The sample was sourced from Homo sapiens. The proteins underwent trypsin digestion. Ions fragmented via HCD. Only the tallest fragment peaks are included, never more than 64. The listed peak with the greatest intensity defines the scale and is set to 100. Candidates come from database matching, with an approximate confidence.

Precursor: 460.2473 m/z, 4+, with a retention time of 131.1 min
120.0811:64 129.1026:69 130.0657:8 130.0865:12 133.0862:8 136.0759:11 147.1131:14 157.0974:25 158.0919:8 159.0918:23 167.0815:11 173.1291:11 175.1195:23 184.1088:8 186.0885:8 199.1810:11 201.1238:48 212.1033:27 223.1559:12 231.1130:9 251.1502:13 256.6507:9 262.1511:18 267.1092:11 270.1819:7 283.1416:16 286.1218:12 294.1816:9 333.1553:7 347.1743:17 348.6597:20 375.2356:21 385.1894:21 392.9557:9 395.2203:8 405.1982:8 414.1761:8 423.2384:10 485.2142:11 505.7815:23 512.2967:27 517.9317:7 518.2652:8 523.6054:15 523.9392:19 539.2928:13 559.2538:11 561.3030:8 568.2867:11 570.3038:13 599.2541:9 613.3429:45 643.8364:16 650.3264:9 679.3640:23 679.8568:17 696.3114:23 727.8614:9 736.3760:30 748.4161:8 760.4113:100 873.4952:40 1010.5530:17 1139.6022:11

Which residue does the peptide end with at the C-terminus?
Arginine, written R.

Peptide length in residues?
The peptide has 16 residues.

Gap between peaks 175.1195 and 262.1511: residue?
The spacing of 87.0316 matches serine (S), whose residue mass is 87.0320.

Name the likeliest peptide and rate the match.
* GVIPNAFEHIFTHISR (confidence 0.99)

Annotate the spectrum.
120.08 -> imm. F | 129.10 -> a2+ | 157.10 -> b2+ | 158.09 -> y1-NH3+ | 173.13 -> internal IS-CO | 175.12 -> y1+ | 184.11 -> internal PN-CO | 186.09 -> internal NA | 201.12 -> internal IS | 212.10 -> internal PN | 223.16 -> internal HI-CO | 251.15 -> internal HI | 256.65 -> y4++ | 262.15 -> y2+ | 267.11 -> internal EH | 270.18 -> b3+ | 283.14 -> internal PNA | 333.16 -> internal NAF | 375.24 -> y3+ | 392.96 -> y13++++ | 414.18 -> internal FEH | 485.21 -> internal AFEH | 505.78 -> y8++ | 512.30 -> y4+ | 523.61 -> y13+++ | 523.94 -> y13+++ M+1 | 559.25 -> internal PNAFE | 561.30 -> y14+++ | 570.30 -> y9++ | 613.34 -> y5+ | 643.84 -> y10++ | 696.31 -> internal PNAFEH | 727.86 -> y12-NH3++ | 736.38 -> y12++ | 760.41 -> y6+ | 873.50 -> y7+ | 1010.55 -> y8+ | 1139.60 -> y9+